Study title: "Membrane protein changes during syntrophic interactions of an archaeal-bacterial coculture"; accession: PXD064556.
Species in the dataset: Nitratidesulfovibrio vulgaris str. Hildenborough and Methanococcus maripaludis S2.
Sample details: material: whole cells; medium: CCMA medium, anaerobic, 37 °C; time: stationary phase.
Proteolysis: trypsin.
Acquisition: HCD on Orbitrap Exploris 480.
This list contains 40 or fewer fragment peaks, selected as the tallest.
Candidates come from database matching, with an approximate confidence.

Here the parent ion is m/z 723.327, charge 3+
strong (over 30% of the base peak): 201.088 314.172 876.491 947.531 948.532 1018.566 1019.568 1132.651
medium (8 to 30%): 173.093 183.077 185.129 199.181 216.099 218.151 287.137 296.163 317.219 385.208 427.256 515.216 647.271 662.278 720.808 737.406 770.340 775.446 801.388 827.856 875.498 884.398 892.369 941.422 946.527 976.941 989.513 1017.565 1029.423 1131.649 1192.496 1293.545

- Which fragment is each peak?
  {"y6": 662.278, "y8 +TE": 892.369, "y9 +H": 1029.423, "y9^2": 515.216, "y10 +Y": 1192.496, "y11 +T": 1293.545, "y11^2": 647.271, "y12^2 +F": 720.808, "y13^2 +V": 770.340, "y14^2 +D": 827.856, "y15^2 +I": 884.398, "y16^2 +N": 941.422, "y17^2 +A": 976.941, "b2 +TN": 216.099, "b3 +A": 287.137}

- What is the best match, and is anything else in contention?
  1. TNANIDVFTYHTEGEGEDR (confidence 99%)
Looks chimeric with: EAIIAATDTAGIVAK, charge 2, m/z 722.41; its peaks: b2 201.088, y2 218.151, b3 314.172, y3 317.219, b4 427.256, y10 946.527, y11 1017.565